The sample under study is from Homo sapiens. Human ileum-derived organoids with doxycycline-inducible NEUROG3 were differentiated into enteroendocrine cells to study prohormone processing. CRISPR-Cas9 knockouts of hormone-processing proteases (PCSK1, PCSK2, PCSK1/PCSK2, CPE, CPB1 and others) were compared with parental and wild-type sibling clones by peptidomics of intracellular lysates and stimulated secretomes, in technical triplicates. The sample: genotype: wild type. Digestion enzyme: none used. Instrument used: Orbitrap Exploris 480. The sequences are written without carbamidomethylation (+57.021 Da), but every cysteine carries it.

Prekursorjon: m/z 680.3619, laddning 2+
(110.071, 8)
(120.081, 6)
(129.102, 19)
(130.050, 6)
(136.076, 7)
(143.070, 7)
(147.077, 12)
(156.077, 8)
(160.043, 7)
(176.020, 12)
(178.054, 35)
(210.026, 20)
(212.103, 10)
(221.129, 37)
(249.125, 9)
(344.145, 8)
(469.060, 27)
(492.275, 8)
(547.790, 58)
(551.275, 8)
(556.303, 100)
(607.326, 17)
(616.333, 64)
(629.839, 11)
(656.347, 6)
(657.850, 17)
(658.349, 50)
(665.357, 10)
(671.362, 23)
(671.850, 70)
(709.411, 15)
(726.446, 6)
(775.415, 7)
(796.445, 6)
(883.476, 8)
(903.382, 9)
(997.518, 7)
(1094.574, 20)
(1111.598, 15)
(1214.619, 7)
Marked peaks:
120.081,F immonium
130.050,y1-17
147.077,y1
212.103,int(PN)
221.129,a2
249.125,b2
547.790,y10-17^2
556.303,y10^2
607.326,b11^2
629.839,y11^2
671.362,parent-18^2
671.850,parent-17^2
709.411,y6-17
726.446,y6
796.445,y7-17
883.476,y8-17
997.518,y9-17
1094.574,y10-17
1111.598,y10
Assignment: TFPNSSPGLRRQ [90%]
Modified residues: none
Error: +2.8 ppm
Intensity explained: 56%
Bond coverage: 4 of 11
Protein match: Cadherin-1 (CDH1, P12830)